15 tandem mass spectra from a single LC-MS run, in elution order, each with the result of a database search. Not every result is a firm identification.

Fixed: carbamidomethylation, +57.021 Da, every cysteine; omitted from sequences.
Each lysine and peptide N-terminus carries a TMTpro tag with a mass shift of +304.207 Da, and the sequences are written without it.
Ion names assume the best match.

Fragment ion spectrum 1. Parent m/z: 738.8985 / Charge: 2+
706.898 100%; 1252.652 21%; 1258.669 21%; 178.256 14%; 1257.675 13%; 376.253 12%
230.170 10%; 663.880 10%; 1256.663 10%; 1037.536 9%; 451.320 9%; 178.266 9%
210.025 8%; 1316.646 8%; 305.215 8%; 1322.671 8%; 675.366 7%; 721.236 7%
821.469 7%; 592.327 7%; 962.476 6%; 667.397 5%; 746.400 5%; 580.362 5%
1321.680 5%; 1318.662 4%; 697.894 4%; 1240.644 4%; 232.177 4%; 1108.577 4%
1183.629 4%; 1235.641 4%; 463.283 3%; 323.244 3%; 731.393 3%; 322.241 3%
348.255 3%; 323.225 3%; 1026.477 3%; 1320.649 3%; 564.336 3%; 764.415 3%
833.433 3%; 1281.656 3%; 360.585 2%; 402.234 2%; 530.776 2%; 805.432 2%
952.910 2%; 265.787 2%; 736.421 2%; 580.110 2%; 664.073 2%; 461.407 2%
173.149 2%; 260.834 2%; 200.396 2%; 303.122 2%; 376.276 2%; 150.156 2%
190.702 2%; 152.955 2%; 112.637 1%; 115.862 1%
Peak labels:
| m/z | ion |
|---|---|
| 451.320 | y1 |
| 580.362 | y2 |
| 667.397 | y3 |
| 376.253 | b1 |
| 463.283 | b2 |
| 592.327 | b3 |
| 1026.477 | b7 |
| 821.469 | y5-CH4SO |
| 675.366 | b4-CH4SO |
| 746.400 | b5-CH4SO |
| 833.433 | b6-CH4SO |
| 962.476 | b7-CH4SO |
| 348.255 | a1 |
| 564.336 | a3 |
| 706.898 | parent-CH4SO^2 |
| 305.215 | tag ion |
ID: ASEM[+15.9949]ASEK (90%)
Theoretical neutral mass: 1475.7787 Da; Order taken from the database: M4-A5

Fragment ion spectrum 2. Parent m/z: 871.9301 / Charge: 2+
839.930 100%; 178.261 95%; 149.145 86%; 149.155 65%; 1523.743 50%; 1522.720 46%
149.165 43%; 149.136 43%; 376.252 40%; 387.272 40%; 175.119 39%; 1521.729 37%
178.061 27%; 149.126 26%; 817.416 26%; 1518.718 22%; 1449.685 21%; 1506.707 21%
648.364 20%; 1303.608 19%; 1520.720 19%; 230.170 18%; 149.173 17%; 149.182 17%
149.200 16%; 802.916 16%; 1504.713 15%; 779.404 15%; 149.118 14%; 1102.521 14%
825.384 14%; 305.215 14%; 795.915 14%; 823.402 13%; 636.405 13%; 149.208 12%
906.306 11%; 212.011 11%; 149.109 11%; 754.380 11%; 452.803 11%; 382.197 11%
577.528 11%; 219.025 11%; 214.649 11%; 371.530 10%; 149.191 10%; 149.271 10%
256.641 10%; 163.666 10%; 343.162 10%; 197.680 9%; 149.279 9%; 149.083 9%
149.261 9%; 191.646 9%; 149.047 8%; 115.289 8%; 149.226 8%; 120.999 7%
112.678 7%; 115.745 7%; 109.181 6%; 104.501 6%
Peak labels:
| m/z | ion |
|---|---|
| 175.119 | y1 |
| 387.272 | y3 |
| 817.416 | y7 |
| 376.252 | b1 |
| 648.364 | b4 |
| 779.404 | b5 |
| 1303.608 | y12-CH4SO |
| 839.930 | parent-CH4SO^2 |
| 305.215 | tag ion |
ID: ASNAMM[+15.9949]SNNDLVR (85%)
Theoretical neutral mass: 1741.8412 Da; Order taken from the database: S2-A4, S7-D10, L11-V12

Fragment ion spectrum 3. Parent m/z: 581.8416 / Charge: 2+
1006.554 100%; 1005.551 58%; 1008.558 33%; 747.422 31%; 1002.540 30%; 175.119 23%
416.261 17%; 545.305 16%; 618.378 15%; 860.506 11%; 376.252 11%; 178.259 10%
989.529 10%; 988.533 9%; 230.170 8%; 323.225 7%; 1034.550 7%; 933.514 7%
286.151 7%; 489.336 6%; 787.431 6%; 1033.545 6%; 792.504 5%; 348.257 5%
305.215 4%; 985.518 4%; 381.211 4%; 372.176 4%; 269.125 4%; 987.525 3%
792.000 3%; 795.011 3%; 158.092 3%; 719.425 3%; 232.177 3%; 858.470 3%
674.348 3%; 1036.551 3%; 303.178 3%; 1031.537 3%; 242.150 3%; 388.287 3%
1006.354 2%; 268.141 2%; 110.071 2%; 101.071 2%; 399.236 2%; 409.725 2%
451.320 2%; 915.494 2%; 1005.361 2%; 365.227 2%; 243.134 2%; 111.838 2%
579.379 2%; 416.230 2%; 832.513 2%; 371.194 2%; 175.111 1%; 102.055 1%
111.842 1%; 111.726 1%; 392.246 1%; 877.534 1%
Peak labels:
| m/z | ion |
|---|---|
| 175.119 | y1 |
| 303.178 | y2 |
| 416.261 | y3 |
| 545.305 | y4 |
| 674.348 | y5 |
| 787.431 | y6 |
| 376.252 | b1 |
| 489.336 | b2 |
| 618.378 | b3 |
| 747.422 | b4 |
| 860.506 | b5 |
| 158.092 | y1-NH3 |
| 286.151 | y2-NH3 |
| 399.236 | y3-NH3 |
| 348.257 | a1 |
| 719.425 | a4 |
| 832.513 | a5 |
| 371.194 | internal ELQ |
| 372.176 | internal LEE |
| 101.071 | Imm-Q |
| 102.055 | Imm-E |
| 305.215 | tag ion |
ID: ALEELQR (99%)
Theoretical neutral mass: 1161.6678 Da; Order taken from the database: none

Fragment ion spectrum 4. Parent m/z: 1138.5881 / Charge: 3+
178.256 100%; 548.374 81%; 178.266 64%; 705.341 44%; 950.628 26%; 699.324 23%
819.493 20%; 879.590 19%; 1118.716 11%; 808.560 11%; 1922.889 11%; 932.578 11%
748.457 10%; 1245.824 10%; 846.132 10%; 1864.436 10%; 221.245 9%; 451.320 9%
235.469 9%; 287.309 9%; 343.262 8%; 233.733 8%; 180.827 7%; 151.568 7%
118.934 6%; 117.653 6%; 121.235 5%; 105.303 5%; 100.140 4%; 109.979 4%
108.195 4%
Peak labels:
| m/z | ion |
|---|---|
| 451.320 | y1 |
| 548.374 | y2 |
| 748.457 | y4 |
| 819.493 | y5 |
| 932.578 | y6 |
| 808.560 | b2 |
| 879.590 | b3 |
| 950.628 | b4 |
| 1118.716 | b6 |
| 1922.889 | y14-H2O |
ID: KAAAPAPEEEM[+15.9949]DECEQALAAEPK (90%)
Theoretical neutral mass: 3412.7312 Da; Order taken from the database: K1-A2, P5-A6, P7-A17, A20-E21

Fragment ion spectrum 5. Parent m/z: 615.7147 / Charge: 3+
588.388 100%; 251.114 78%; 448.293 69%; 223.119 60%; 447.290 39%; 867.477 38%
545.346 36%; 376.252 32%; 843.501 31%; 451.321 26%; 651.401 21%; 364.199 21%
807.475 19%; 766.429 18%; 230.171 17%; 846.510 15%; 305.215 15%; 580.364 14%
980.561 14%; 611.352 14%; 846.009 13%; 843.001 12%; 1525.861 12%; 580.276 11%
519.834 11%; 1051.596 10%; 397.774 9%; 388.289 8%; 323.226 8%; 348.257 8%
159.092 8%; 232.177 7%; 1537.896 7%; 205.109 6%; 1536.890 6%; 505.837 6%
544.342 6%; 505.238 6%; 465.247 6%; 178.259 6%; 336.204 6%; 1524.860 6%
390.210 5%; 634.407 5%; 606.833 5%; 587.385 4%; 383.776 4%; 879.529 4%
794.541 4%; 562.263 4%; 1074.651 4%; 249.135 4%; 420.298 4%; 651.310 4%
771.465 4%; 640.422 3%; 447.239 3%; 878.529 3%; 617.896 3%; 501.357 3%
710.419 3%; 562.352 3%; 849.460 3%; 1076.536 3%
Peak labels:
| m/z | ion |
|---|---|
| 451.321 | y1 |
| 611.352 | y2 |
| 710.419 | y3 |
| 807.475 | y4 |
| 1051.596 | y6 |
| 794.541 | b2 |
| 397.774 | b2^2 |
| 519.834 | b4^2 |
| 617.896 | b6^2 |
| 305.215 | tag ion |
ID: GKPFPVCK (90%)
Theoretical neutral mass: 1844.1164 Da; Order taken from the database: G1-K2, P3-F4

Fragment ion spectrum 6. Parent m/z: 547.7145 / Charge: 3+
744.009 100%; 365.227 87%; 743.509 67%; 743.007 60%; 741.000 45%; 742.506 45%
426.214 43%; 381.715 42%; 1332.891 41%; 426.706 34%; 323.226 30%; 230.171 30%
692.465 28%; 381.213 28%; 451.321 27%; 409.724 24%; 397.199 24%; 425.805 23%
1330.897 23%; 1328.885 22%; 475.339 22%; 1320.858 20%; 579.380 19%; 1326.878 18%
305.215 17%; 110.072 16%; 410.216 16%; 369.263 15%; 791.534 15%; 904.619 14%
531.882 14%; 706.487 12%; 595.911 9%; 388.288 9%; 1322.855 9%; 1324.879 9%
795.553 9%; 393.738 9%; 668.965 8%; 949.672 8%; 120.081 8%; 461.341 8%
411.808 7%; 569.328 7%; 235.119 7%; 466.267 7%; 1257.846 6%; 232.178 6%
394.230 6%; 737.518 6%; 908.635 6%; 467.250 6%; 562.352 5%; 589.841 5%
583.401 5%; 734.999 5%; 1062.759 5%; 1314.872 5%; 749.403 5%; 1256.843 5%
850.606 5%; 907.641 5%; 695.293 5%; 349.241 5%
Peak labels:
| m/z | ion |
|---|---|
| 451.321 | y1 |
| 579.380 | y3 |
| 692.465 | y4 |
| 791.534 | y5 |
| 904.619 | y6 |
| 737.518 | b1 |
| 369.263 | b1^2 |
| 850.606 | b2 |
| 425.805 | b2^2 |
| 949.672 | b3 |
| 475.339 | b3^2 |
| 1062.759 | b4 |
| 531.882 | b4^2 |
| 595.911 | b6^2 |
| 562.352 | y3-NH3 |
| 305.215 | tag ion |
ID: KLVIAGK (65%) / KLIVAGK (10%)
These differ by one swap of neighbours.

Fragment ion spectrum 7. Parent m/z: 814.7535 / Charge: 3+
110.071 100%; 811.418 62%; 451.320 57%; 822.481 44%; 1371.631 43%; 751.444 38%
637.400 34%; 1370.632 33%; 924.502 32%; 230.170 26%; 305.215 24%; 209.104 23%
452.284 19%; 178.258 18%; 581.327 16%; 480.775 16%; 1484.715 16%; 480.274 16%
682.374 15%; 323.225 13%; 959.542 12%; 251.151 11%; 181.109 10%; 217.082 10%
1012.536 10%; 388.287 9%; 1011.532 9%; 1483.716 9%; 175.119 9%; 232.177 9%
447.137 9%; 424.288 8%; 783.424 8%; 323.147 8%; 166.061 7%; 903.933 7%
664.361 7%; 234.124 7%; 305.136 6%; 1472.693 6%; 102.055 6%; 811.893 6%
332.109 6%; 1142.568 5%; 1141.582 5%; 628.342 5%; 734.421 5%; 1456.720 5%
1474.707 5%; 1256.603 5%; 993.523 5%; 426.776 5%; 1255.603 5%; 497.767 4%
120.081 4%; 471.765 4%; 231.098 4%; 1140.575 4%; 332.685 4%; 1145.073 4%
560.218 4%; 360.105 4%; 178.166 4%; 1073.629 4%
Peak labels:
| m/z | ion |
|---|---|
| 451.320 | y1 |
| 637.400 | y2 |
| 751.444 | y3 |
| 822.481 | y4 |
| 959.542 | y5 |
| 480.274 | y5^2 |
| 452.284 | b1 |
| 581.327 | b2 |
| 682.374 | b3 |
| 811.418 | b4 |
| 924.502 | b5 |
| 1011.532 | b6 |
| 1140.575 | b7 |
| 1255.603 | b8 |
| 1370.632 | b9 |
| 1483.716 | b10 |
| 734.421 | y3-NH3 |
| 471.765 | y5-NH3^2 |
| 664.361 | b3-H2O |
| 993.523 | b6-H2O |
| 424.288 | a1 |
| 783.424 | a4 |
| 181.109 | internal HA-CO |
| 209.104 | internal HA |
| 217.082 | internal SE |
| 231.098 | internal ET |
| 251.151 | internal IH |
| 323.147 | internal HAN |
| 332.109 | internal SED |
| 360.105 | internal EDD |
| 447.137 | internal SEDD |
| 102.055 | Imm-E |
| 110.071 | Imm-H |
| 120.081 | Imm-F |
| 305.215 | tag ion |
| 480.775 | y5^2 13C |
| 1012.536 | b6 13C |
| 1141.582 | b7 13C |
| 1256.603 | b8 13C |
| 1371.631 | b9 13C |
| 1484.715 | b10 13C |
ID: FETEISEDDIHANWK (99%)
Theoretical neutral mass: 2441.2360 Da; Order taken from the database: none

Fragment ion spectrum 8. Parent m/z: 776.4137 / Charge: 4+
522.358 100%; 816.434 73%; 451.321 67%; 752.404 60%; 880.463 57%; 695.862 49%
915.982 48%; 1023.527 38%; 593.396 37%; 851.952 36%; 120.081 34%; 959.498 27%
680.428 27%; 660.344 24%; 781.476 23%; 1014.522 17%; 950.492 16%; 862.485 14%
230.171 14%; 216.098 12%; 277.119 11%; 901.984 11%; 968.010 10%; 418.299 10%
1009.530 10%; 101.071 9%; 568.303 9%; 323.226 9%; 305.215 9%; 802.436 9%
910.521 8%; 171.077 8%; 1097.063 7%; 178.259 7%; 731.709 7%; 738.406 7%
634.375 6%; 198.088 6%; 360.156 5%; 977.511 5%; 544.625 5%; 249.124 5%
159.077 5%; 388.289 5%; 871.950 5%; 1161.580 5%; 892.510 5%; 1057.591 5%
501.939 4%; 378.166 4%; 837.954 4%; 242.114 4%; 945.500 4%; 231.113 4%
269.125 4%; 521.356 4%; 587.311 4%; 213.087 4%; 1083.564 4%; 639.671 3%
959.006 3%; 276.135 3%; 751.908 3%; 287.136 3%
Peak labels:
| m/z | ion |
|---|---|
| 451.321 | y1 |
| 522.358 | y2 |
| 593.396 | y3 |
| 680.428 | y4 |
| 781.476 | y5 |
| 910.521 | y6 |
| 1057.591 | y7 |
| 418.299 | b1 |
| 634.375 | b3 |
| 862.485 | b5 |
| 977.511 | b6 |
| 660.344 | b9^2 |
| 695.862 | b10^2 |
| 752.404 | b11^2 |
| 816.434 | b12^2 |
| 851.952 | b13^2 |
| 880.463 | b14^2 |
| 915.982 | b15^2 |
| 959.498 | b16^2 |
| 1023.527 | b17^2 |
| 1097.063 | b18^2 |
| 1161.580 | b19^2 |
| 892.510 | y6-H2O |
| 871.950 | b14-NH3^2 |
| 950.492 | b16-H2O^2 |
| 1014.522 | b17-H2O^2 |
| 159.077 | internal AS |
| 198.088 | internal SQ-H2O |
| 216.098 | internal SQ |
| 249.124 | internal FE-CO |
| 269.125 | internal ASQ-H2O |
| 276.135 | internal QF |
| 277.119 | internal FE |
| 287.136 | internal ASQ |
| 360.156 | internal FET-H2O |
| 378.166 | internal FET |
| 101.071 | Imm-Q |
| 120.081 | Imm-F |
| 305.215 | tag ion |
ID: LSELDDRADALQAGASQFETSAAK (99%)
Theoretical neutral mass: 3101.6126 Da; Order taken from the database: S2-E3, L4-D5, R7-D9

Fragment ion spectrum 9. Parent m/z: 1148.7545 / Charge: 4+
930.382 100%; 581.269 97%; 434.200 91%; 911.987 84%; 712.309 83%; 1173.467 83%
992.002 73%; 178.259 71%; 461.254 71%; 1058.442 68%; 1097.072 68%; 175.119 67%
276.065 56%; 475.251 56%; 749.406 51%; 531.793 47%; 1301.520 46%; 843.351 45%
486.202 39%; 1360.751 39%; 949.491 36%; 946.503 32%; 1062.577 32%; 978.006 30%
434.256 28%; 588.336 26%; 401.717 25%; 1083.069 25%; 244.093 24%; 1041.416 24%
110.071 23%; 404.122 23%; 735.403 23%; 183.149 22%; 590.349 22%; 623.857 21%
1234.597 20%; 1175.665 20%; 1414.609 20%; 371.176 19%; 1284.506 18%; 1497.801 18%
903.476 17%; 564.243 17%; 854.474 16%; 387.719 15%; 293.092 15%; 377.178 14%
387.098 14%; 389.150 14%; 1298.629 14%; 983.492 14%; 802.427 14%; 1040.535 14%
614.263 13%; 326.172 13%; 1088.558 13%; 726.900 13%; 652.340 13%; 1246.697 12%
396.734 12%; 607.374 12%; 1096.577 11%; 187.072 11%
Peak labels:
| m/z | ion |
|---|---|
| 175.119 | y1 |
| 377.178 | y3 |
| 434.200 | y4 |
| 581.269 | y5 |
| 712.309 | y6 |
| 843.351 | y7 |
| 930.382 | y8 |
| 1058.442 | y9 |
| 1173.467 | y10 |
| 1301.520 | y11 |
| 1414.609 | y12 |
| 434.256 | b1 |
| 590.349 | b3 |
| 564.243 | y5-NH3 |
| 1041.416 | y9-NH3 |
| 1284.506 | y11-NH3 |
| 802.427 | b5-CH4SO |
| 949.491 | b6-CH4SO |
| 1062.577 | b7-CH4SO |
| 1175.665 | b8-CH4SO |
| 1246.697 | b9-CH4SO |
| 1360.751 | b10-CH4SO |
| 1497.801 | b11-CH4SO |
| 244.093 | internal GGE |
| 326.172 | internal PLD |
| 371.176 | internal CPI |
| 389.150 | internal LDC |
| 404.122 | internal CDQ |
| 486.202 | internal PLDC |
| 614.263 | internal PICDQ |
| 110.071 | Imm-H |
ID: EGVM[+15.9949]EFLLANHPLDCPICDQGGECDLQDQSMMFGSDR (90%)
Theoretical neutral mass: 4590.9853 Da; Order taken from the database: G2-V3, M4-D25, S35-D36

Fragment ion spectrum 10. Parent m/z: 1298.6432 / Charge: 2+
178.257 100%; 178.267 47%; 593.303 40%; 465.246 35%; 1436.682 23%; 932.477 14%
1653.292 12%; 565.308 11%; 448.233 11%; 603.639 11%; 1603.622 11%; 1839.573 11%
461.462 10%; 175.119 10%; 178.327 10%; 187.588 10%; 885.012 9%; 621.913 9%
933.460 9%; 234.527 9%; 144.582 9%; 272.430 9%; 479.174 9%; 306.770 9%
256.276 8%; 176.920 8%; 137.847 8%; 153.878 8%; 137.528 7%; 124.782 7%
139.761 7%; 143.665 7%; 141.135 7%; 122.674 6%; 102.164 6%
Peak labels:
| m/z | ion |
|---|---|
| 175.119 | y1 |
| 448.233 | y3 |
| 1436.682 | y12 |
| 465.246 | b1 |
| 593.303 | b2 |
| 932.477 | b5 |
| 565.308 | a2 |
ID: CQPLELDGLGFEELQDLCR (90%)
Theoretical neutral mass: 2595.2634 Da; Order taken from the database: P3-E5, L6-D7, G8-D16, L17-C18

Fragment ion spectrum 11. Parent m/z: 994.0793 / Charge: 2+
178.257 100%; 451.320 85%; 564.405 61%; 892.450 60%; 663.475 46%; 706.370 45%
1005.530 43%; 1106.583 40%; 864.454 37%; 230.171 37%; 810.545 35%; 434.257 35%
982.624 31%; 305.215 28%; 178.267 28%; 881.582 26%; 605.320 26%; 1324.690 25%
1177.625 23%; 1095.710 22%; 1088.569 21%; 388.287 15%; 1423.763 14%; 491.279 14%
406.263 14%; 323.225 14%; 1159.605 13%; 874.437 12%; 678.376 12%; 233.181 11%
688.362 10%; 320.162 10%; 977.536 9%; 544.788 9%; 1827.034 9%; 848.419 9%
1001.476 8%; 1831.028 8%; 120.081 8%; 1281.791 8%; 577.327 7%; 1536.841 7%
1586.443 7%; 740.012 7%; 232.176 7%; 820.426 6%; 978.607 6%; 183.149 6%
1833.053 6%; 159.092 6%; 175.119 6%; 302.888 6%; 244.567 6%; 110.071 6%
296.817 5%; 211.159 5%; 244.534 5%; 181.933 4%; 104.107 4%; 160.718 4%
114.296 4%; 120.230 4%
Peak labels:
| m/z | ion |
|---|---|
| 451.320 | y1 |
| 564.405 | y2 |
| 663.475 | y3 |
| 810.545 | y4 |
| 881.582 | y5 |
| 982.624 | y6 |
| 1095.710 | y7 |
| 1281.791 | y8 |
| 434.257 | b1 |
| 491.279 | b2 |
| 605.320 | b3 |
| 706.370 | b4 |
| 892.450 | b5 |
| 1005.530 | b6 |
| 1106.583 | b7 |
| 1177.625 | b8 |
| 1324.690 | b9 |
| 1423.763 | b10 |
| 1536.841 | b11 |
| 688.362 | b4-H2O |
| 874.437 | b5-H2O |
| 1088.569 | b7-H2O |
| 1159.605 | b8-H2O |
| 406.263 | a1 |
| 577.327 | a3 |
| 678.376 | a4 |
| 864.454 | a5 |
| 977.536 | a6 |
| 320.162 | internal TAF |
| 120.081 | Imm-F |
| 159.092 | Imm-W |
| 305.215 | tag ion |
ID: EGNTWLTAFVLK (99%)
Theoretical neutral mass: 1986.1435 Da; Order taken from the database: none

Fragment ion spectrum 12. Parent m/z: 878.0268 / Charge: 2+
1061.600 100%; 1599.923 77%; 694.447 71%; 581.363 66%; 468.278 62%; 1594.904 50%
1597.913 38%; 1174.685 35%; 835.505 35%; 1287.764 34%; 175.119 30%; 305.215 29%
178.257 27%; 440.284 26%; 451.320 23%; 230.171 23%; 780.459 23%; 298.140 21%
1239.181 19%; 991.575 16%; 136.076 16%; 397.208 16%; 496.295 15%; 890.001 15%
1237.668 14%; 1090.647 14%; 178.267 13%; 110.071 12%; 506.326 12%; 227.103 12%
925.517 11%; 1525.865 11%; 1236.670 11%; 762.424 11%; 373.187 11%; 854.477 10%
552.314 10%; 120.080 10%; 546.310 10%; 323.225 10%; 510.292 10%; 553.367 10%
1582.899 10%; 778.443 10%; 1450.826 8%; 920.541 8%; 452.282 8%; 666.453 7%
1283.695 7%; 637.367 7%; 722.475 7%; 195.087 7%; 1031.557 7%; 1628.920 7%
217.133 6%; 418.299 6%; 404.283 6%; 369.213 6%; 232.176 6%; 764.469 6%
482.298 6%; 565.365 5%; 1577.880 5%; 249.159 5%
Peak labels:
| m/z | ion |
|---|---|
| 175.119 | y1 |
| 552.314 | y4 |
| 764.469 | y6 |
| 835.505 | y7 |
| 1061.600 | y9 |
| 1174.685 | y10 |
| 1287.764 | y11 |
| 468.278 | b1 |
| 581.363 | b2 |
| 694.447 | b3 |
| 920.541 | b5 |
| 991.575 | b6 |
| 1090.647 | b7 |
| 440.284 | a1 |
| 553.367 | a2 |
| 666.453 | a3 |
| 227.103 | internal PE |
| 298.140 | internal PEA |
| 397.208 | internal PEAV |
| 510.292 | internal PEAVI |
| 136.076 | Imm-Y |
| 305.215 | tag ion |
ID: YLLPEAVITYIR (99%)
Theoretical neutral mass: 1754.0303 Da; Order taken from the database: P4-E5, T9-I11

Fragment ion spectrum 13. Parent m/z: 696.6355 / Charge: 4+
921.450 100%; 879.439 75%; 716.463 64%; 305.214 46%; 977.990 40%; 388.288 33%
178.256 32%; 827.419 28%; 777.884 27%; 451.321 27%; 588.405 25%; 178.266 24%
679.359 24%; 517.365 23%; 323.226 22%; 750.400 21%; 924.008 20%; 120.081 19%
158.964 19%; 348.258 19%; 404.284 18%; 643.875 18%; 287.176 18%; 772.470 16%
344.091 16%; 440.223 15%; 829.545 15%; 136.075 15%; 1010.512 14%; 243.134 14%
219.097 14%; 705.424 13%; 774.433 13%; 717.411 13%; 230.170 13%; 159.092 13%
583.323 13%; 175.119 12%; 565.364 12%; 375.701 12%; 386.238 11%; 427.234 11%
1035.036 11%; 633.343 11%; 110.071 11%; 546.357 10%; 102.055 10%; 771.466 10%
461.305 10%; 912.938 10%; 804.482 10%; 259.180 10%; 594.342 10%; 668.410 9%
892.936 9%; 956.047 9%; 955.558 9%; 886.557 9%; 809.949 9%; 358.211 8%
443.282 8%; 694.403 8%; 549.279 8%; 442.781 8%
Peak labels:
| m/z | ion |
|---|---|
| 175.119 | y1 |
| 549.279 | y4 |
| 1010.512 | y8 |
| 633.343 | y10^2 |
| 777.884 | y12^2 |
| 827.419 | y13^2 |
| 892.936 | y14^2 |
| 921.450 | y15^2 |
| 977.990 | y16^2 |
| 404.284 | b1 |
| 517.365 | b2 |
| 588.405 | b3 |
| 716.463 | b4 |
| 829.545 | b5 |
| 912.938 | y15-NH3^2 |
| 102.055 | Imm-E |
| 110.071 | Imm-H |
| 136.075 | Imm-Y |
| 305.214 | tag ion |
ID: VLAQLLGMVCEVRPQVHPNYR (99%)
Theoretical neutral mass: 2782.5059 Da; Order taken from the database: C10-E11, V12-R13, P14-H17, P18-Y20

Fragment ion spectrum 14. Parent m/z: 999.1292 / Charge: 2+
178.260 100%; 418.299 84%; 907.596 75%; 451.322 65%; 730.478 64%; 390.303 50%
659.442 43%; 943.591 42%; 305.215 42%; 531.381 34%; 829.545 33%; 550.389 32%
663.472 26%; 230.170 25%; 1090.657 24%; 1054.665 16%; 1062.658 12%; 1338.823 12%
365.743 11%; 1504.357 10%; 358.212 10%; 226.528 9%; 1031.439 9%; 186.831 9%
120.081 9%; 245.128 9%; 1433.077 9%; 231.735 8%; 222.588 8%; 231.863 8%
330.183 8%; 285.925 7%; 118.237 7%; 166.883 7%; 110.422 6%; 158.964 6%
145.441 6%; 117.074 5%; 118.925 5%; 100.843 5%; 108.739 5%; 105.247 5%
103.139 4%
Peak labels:
| m/z | ion |
|---|---|
| 451.322 | y1 |
| 550.389 | y2 |
| 663.472 | y3 |
| 907.596 | y5 |
| 1054.665 | y6 |
| 1338.823 | y9 |
| 418.299 | b1 |
| 531.381 | b2 |
| 659.442 | b3 |
| 730.478 | b4 |
| 829.545 | b5 |
| 943.591 | b6 |
| 1090.657 | b7 |
| 390.303 | a1 |
| 1062.658 | a7 |
| 245.128 | internal FP |
| 358.212 | internal PFL |
| 120.081 | Imm-F |
| 305.215 | tag ion |
ID: ILQAVNFPFLVK (99%)
Theoretical neutral mass: 1996.2370 Da; Order taken from the database: P8-F9

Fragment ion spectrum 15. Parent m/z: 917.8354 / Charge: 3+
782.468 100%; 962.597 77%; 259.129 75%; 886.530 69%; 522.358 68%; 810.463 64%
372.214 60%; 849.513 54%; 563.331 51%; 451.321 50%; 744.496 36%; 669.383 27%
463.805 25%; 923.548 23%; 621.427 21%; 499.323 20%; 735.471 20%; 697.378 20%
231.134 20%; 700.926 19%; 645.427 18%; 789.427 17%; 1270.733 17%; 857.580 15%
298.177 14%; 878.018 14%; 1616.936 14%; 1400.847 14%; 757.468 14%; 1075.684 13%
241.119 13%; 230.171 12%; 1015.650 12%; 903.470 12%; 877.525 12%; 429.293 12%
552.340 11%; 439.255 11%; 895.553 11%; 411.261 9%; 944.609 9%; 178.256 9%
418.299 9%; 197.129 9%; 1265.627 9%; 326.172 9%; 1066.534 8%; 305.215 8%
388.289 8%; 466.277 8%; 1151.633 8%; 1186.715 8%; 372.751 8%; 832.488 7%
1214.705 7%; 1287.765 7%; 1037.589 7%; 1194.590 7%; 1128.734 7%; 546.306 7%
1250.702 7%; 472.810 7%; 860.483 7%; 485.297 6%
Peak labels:
| m/z | ion |
|---|---|
| 466.277 | y4 |
| 563.331 | y5 |
| 789.427 | y7 |
| 903.470 | y8 |
| 1066.534 | y9 |
| 1194.590 | y10 |
| 1265.627 | y11 |
| 418.299 | b1 |
| 645.427 | b4 |
| 744.496 | b5 |
| 857.580 | b6 |
| 944.609 | b7 |
| 1015.650 | b8 |
| 1128.734 | b9 |
| 546.306 | y5-NH3 |
| 305.215 | tag ion |
ID: ILGGVISAISEAAAQYNPEPPPPR (90%)
Theoretical neutral mass: 2750.4928 Da; Order taken from the database: L2-G4, S10-A13, P18-E19, P21-R24

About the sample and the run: The material is from Mus musculus. Sample conditions: material: heart. Cleaved with trypsin. Fragment spectra were generated by HCD and measured on Orbitrap Fusion Lumos.